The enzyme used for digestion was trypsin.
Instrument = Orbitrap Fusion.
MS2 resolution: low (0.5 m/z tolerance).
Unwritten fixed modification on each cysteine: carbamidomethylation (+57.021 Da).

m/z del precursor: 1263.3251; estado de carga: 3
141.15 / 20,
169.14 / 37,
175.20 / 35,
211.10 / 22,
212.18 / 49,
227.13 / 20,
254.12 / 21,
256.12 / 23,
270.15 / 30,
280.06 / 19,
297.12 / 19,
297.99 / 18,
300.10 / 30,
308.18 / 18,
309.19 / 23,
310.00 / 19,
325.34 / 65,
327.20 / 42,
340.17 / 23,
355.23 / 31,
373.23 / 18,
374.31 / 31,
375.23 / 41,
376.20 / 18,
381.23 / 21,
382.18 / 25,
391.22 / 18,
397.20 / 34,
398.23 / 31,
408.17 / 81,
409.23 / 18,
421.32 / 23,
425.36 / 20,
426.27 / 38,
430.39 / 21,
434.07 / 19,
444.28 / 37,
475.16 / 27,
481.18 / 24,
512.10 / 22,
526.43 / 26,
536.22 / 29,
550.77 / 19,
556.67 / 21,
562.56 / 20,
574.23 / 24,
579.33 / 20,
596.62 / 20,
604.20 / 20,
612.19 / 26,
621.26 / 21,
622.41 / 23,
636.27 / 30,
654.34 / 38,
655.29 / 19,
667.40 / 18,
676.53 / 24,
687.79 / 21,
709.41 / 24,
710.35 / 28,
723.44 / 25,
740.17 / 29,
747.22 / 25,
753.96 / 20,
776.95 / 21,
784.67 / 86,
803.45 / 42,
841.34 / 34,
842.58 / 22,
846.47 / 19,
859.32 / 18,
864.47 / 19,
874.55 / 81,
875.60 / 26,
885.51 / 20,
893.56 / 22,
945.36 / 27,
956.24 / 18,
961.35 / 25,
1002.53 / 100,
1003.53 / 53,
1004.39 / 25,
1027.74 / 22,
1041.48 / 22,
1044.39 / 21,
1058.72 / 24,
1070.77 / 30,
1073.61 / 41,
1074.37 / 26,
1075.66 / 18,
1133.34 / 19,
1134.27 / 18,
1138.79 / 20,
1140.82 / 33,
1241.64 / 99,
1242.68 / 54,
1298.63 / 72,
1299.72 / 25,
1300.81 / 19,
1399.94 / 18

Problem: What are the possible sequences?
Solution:
1. EGSVAPLPLYTSPSLPNITLGLPATGPAAGAAGQQDAER (confidence 99%)

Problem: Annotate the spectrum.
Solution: 175.20 y1 +R | 375.23 y3 +AE | 803.45 y7 | 874.55 y8 +A | 945.36 y9 +A | 1002.53 y10 +G | 1073.61 y11 +A | 1241.64 y13 +PA | 1298.63 y14 +G | 784.67 y17^2+ +PAT | 1138.79 y24^2+ | 373.23 b4 | 444.28 b5 +A | 654.34 b7 +PL | 864.47 b9 +PL | 1027.74 b10 +Y | 169.14 b2-H2O | 256.12 b3-H2O | 355.23 b4-H2O | 426.27 b5-H2O | 723.44 a8 | 655.29 b7 isotope | 875.60 y8 isotope | 1003.53 y10 isotope | 1242.68 y13 isotope | 1299.72 y14 isotope

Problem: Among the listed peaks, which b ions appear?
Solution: b4, b5, b7, b9 and b10.

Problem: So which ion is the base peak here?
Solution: The m/z 1002.53 peak is y10, meaning the last 10 residues (GAAGQQDAER), charge 1+.

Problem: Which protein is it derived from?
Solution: Histone deacetylase 4 (Hdac4, Q99P99), residues 336 to 374.